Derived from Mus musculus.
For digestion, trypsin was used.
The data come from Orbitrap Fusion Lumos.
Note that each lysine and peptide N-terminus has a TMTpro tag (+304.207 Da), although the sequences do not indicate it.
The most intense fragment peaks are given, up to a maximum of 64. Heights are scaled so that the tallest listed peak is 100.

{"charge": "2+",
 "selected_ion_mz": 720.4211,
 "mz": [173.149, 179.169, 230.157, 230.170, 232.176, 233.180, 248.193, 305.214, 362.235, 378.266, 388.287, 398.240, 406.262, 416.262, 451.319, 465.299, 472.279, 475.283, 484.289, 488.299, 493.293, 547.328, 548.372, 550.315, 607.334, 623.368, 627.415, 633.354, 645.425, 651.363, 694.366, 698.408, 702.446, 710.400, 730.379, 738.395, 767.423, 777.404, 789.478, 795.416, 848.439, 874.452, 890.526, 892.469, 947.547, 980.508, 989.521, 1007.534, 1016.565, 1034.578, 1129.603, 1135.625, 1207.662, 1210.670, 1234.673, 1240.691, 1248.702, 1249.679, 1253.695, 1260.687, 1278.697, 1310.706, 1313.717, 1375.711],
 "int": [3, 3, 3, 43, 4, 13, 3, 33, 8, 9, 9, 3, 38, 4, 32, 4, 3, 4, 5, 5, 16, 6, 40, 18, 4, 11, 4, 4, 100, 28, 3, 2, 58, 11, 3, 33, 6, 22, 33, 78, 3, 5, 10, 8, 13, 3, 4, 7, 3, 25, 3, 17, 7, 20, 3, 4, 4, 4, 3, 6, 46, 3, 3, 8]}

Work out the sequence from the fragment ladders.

The neutral mass is 1438.828 Da for the 2+ precursor at m/z 720.4211.

We read the y series from the C-terminus, starting from water plus a proton (19.018):
y1 451.319: +432.301 = K(+304.21)
y2 548.372: +97.053 = P
y3 645.425: +97.053 = P
y4 702.446: +57.021 = G
y5 789.478: +87.032 = S
y6 890.526: +101.048 = T
y7 947.547: +57.021 = G
y8 1034.578: +87.031 = S
Last y ion to whole peptide (MH+): 405.26 = T with the terminal +304.21

The b series goes from the N-terminus, and its starting value is a proton (1.007):
b1 406.262: +405.255 = T with the terminal +304.21
b2 493.293: +87.031 = S
b3 550.315: +57.022 = G
b4 651.363: +101.048 = T
b5 738.395: +87.032 = S
b6 795.416: +57.021 = G
b7 892.469: +97.053 = P
b8 989.521: +97.052 = P
What is left from the last b ion to MH+ less water: 432.30 = K(+304.21)

Record: peptide TSGTSGPPK, matched; mass 1438.828 Da, calculated.

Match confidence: near certain
Explained peaks: 645.425 -> y3; 795.416 -> b6; 702.446 -> y4; 548.372 -> y2; 406.262 -> b1; 789.478 -> y5; 738.395 -> b5; 305.214 -> intact tag; 451.319 -> y1; 651.363 -> b4; 1034.578 -> y8; 777.404 -> b6-H2O; 550.315 -> b3; 493.293 -> b2; 947.547 -> y7; 710.400 -> a5; 623.368 -> a4; 890.526 -> y6; 378.266 -> a1; 892.469 -> b7; 767.423 -> a6; 874.452 -> b7-H2O; 465.299 -> a2; 633.354 -> b4-H2O; 627.415 -> y3-H2O; 475.283 -> b2-H2O; 989.521 -> b8; 1016.565 -> y8-H2O